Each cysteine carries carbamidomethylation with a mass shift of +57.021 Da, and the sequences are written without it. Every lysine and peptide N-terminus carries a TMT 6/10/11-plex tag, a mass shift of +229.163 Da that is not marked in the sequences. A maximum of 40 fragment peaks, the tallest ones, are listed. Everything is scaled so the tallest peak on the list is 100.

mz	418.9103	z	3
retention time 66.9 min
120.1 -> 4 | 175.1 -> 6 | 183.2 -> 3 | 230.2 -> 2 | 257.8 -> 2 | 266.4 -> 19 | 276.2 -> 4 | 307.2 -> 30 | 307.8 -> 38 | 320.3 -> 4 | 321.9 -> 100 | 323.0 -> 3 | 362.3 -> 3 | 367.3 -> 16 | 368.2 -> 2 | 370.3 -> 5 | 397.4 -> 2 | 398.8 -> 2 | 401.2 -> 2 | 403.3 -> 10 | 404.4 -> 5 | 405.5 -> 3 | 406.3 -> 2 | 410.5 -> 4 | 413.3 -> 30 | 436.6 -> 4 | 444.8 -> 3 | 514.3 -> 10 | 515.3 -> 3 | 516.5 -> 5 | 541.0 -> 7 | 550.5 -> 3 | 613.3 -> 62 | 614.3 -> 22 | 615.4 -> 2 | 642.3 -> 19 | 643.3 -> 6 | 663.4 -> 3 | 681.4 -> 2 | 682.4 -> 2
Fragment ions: imm F 120.1 | y(1)+ 175.1 | y(5)++ 307.2 | b(3)++ 321.9 | b(1)+ 367.3 | b(1)+ M+1 368.2 | b(4)++ 370.3 | y(3)+ 403.3 | p-H2O+++ 413.3 | y(7)++ 444.8 | b(2)+ 514.3 | b(2)+ M+1 515.3 | y(4)+ 516.5 | b(7)++ 541.0 | y(5)+ 613.3 | b(3)+ 642.3 | b(3)+ M+1 643.3
Candidate: HFQPLLDR 99%
PTMs: only the fixed ones
Formula: C55[13C]4H92N15[15N]O14
Monoisotopic mass: 1253.7083 Da
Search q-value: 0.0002
Organism: Paratrimastix pyriformis
Residues the ladder does not order: L6-D7

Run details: The sample material stems from Paratrimastix pyriformis. The sample: material: cells; tmt channels: differential centrifugation subcellular fractions (LOPIT). Digestion was done with trypsin. Which instrument and fragmentation? Orbitrap Fusion and CID. Fragment m/z values are accurate only to about 0.5.